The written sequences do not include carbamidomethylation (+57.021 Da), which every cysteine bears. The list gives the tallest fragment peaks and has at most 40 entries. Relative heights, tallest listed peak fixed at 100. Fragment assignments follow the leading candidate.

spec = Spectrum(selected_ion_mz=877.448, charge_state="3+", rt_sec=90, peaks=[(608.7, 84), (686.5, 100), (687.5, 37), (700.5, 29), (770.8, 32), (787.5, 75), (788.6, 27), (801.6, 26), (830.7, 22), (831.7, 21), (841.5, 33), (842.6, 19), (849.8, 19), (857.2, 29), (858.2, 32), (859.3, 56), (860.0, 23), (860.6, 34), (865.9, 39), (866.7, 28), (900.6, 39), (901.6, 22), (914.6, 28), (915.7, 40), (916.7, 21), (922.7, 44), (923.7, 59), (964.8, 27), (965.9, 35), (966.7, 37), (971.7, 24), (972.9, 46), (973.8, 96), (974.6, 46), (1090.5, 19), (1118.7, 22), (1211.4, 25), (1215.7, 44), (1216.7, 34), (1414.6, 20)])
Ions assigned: 1215.7 y11+, 770.8 y14++ +PN[Deamidated]L, 849.8 y16++ +AS, 923.7 y17++ +F, 1211.4 y23++, 1090.5 b11+, 1118.7 y10+ or y21++, 1216.7 y11+ isotope
Ranked matches: {"AHADGFDAFASPN[Deamidated]LPPLLEAGIHIR": "low", "AHADGFDAFASPNLPPLLEAGIHIR via the M+1 peak": "very low"}
Observed mass: 2629.322 Da

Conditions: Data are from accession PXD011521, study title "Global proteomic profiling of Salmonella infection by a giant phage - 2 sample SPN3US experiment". The peptides come from proteins digested with trypsin. Run on LTQ Orbitrap Velos. Expect fragment mass errors of up to 0.5 m/z.